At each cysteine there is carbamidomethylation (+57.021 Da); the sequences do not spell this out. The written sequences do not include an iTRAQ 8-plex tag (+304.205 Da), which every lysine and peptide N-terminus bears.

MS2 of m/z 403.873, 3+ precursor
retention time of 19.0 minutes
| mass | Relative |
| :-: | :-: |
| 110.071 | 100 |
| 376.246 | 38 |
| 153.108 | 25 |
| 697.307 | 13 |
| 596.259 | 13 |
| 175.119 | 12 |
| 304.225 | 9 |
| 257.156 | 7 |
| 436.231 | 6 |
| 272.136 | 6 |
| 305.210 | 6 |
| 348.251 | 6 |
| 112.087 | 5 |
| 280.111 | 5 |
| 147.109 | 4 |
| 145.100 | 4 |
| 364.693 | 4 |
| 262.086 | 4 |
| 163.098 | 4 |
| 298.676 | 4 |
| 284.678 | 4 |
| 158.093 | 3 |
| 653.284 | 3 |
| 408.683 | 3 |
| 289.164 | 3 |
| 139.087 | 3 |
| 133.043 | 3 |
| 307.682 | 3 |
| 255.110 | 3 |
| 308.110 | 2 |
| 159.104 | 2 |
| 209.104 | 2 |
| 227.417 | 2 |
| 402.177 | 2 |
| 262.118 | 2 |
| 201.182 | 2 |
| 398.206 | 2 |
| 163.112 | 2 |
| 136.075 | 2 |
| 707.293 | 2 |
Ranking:
1) AHTCFNR (secure)
Formula: C44[13C]7H80N17[15N]O14S | Calculated mass: 1208.6027 Da | Backbone bonds with an ion: 6 of 6 | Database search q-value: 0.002 | Measured neutral mass: 1208.597 Da | Stretches of unproven order: none
Ions assigned: [(175.119, "y1 +R"), (289.164, "y2 +N"), (436.231, "y3 +F"), (596.259, "y4 +C"), (697.307, "y5 +T"), (376.246, "b1 +A"), (257.156, "b2^2 +H"), (307.682, "b3^2 +T"), (158.093, "y1-NH3"), (272.136, "y2-NH3"), (408.683, "y6-H2O^2"), (298.676, "b3-H2O^2"), (348.251, "a1"), (398.206, "precursor-NH3^3"), (262.086, "TC internal"), (262.118, "FN internal"), (110.071, "Imm-H"), (112.087, "Imm-R-NH3"), (133.043, "Imm-C(cam)"), (305.210, "tag ion")]

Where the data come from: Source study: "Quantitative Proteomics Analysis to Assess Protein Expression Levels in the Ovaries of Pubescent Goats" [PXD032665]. Biological source: Capra hircus. Sample details: strain: Anhui white goat; material: ovary; itraq mix: prepubertal and pubertal ovaries. Digestion protease: trypsin. Instrument used: Q Exactive HF.